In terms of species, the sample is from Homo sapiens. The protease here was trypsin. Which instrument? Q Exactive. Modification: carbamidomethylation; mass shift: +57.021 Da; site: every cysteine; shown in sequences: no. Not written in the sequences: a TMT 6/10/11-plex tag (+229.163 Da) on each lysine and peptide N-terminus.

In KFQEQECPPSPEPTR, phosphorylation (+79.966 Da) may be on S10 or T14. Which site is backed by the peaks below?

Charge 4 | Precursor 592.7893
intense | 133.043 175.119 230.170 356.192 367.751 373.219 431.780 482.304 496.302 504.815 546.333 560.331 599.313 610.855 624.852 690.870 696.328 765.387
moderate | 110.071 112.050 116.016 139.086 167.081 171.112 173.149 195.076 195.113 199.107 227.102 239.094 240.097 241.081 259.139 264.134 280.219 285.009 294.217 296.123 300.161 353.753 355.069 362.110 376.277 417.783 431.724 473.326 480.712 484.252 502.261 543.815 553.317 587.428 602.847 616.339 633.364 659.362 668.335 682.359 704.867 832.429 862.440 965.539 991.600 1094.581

Judged by y3 at 373.219, y4 at 502.261 and y5 at 599.313, the fit is to S10 and not to T14. The answer is S10, corresponding to KFQEQECPPS(+79.97)PEPTR.

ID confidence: almost certain, 99%
Fragment annotation: C(cam) immonium at 133.043 | internal PT-CO at 171.112 | y1 at 175.119 | internal PP at 195.113 | internal PT at 199.107 | internal PE at 227.102 | cleaved tag at 230.170 | y2-NH3 at 259.139 | b1++ at 294.217 | y5++ at 300.161 | y3-NH3 at 356.192 | internal PPS(+79.97) at 362.110 | b2++ at 367.751 | y3 at 373.219 | y8-H3PO4++ at 431.724 | b3++ at 431.780 | y8++ at 480.712 | y4-H2O at 484.252 | b4++ at 496.302 | y4 at 502.261 | b5++ at 560.331 | b1 at 587.428 | y5 at 599.313 | b6-NH3++ at 616.339 | b6++ at 624.852 | y6-H3PO4 at 668.335 | b7++ at 704.867 | y7-H3PO4 at 765.387 | y8-H3PO4 at 862.440 | b4 at 991.600